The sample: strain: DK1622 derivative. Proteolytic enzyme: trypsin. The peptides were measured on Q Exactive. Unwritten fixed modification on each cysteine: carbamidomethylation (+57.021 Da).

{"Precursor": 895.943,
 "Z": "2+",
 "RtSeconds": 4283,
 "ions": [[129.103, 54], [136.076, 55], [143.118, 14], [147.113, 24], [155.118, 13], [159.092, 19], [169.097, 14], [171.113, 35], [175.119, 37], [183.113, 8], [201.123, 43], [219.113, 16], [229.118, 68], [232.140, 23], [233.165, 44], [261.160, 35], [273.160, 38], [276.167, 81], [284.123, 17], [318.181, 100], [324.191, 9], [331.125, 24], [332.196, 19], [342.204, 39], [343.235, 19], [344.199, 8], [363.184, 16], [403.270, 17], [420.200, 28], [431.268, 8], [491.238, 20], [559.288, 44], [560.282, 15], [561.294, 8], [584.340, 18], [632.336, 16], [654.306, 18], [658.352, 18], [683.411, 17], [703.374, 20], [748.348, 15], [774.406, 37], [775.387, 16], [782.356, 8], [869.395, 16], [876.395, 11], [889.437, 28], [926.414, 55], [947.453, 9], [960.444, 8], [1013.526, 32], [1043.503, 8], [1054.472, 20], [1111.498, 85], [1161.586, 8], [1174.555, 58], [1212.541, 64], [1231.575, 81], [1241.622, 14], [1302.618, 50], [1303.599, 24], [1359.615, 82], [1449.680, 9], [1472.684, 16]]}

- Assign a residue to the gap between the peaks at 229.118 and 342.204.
  Spacing 113.086 -> leucine or isoleucine (L/I), residue mass 113.084.

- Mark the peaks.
  175.12 (y1 +R), 276.17 (y2 +T), 561.29 (y5 +VAD), 632.34 (y6 +A), 703.37 (y7 +A), 774.41 (y8 +A), 889.44 (y9 +D), 1174.56 (y12 +PGM), 1231.58 (y13 +G), 1302.62 (y14 +A), 1449.68 (y15 +F), 229.12 (b2 +EV), 342.20 (b3 +L), 324.19 (b3-H2O), 201.12 (a2), 332.20 (int. LFA)

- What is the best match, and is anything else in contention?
  #1 EVLFAGPGMDAAAVADTR (99%)
Probable second peptide in the scan: VAFIFTGQGSQYAGMGR (2+), giving 171.11 (b2), 232.14 (y2), 318.18 (b3), 363.18 (y3), 420.20 (y4), 431.27 (b4), 491.24 (y5), 654.31 (y6), 869.40 (y8), 926.41 (y9), 1054.47 (y10), 1111.50 (y11), 1212.54 (y12), 1359.62 (y13)